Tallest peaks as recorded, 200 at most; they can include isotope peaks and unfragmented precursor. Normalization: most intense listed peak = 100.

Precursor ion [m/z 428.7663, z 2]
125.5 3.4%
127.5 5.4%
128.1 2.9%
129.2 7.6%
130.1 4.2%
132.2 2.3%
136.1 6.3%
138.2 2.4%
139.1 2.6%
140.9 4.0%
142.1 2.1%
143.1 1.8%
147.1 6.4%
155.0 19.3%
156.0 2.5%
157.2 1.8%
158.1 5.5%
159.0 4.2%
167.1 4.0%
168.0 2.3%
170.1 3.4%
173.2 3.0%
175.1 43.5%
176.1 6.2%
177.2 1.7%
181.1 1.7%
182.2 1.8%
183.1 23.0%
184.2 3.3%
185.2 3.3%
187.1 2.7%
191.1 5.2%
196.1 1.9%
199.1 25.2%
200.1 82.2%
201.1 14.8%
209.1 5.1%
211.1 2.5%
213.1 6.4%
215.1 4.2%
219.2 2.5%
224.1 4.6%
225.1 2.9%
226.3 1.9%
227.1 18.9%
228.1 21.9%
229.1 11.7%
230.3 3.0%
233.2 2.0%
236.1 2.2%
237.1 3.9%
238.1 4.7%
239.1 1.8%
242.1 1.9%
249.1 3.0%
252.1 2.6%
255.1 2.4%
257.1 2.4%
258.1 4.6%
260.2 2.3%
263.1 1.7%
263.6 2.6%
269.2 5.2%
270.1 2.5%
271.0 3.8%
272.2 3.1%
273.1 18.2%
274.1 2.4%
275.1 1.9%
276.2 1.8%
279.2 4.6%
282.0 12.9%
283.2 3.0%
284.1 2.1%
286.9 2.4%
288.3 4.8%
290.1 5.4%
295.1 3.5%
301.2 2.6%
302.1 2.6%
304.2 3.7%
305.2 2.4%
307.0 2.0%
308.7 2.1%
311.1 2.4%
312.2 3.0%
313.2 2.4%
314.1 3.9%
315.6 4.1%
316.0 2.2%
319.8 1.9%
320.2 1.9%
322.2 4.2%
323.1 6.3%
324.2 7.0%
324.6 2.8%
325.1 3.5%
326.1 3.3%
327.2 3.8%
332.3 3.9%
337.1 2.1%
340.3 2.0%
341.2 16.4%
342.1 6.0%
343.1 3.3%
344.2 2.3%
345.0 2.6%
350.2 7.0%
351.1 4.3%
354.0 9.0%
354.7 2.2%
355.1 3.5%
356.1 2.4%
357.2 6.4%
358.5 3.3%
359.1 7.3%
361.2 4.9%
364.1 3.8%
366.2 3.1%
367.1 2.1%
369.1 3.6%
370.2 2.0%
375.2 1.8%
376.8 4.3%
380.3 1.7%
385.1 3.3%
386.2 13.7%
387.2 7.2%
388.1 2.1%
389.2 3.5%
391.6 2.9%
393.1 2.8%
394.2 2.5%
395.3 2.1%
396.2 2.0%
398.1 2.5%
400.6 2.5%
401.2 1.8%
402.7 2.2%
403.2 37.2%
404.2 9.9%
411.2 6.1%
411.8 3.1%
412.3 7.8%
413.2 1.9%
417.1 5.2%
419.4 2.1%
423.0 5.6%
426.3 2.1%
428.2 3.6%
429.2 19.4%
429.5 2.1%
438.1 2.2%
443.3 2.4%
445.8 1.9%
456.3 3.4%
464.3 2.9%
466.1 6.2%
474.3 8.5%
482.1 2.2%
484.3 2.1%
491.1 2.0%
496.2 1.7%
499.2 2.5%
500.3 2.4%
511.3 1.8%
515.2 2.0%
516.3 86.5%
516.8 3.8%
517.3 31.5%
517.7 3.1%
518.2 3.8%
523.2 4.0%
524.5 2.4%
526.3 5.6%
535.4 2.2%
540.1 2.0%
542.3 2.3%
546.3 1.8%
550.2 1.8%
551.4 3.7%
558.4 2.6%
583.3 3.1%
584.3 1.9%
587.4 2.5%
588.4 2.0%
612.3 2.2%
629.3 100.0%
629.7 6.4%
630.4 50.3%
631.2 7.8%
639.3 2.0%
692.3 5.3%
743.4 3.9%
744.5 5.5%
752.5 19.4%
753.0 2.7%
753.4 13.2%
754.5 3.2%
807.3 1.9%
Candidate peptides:
1) NLLILDR (0.99)
Modified residues: none; Calculated monoisotopic mass: 855.5178 Da; Bond coverage: 5 of 6; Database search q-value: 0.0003; Protein's organism: Trichodesmium erythraeum; Residues whose order the peaks leave open: N1-L2
What each peak is: 175.1: y(1), 290.1: y(2), 403.2: y(3), 516.3: y(4), 629.3: y(5), 228.1: b(2), 341.2: b(3), 273.1: y(2)-NH3, 386.2: y(3)-NH3, 211.1: b(2)-NH3, 324.2: b(3)-NH3, 200.1: a(2), 404.2: y(3) isotope

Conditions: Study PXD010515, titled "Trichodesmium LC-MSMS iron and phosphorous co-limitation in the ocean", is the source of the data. Sample organism: Trichodesmium erythraeum IMS101. The sample: strain: IMS101. Enzyme used for proteolysis: trypsin. Tandem mass spectra were obtained on Orbitrap Fusion. Fragment masses are of low resolution, good to about 0.5 m/z.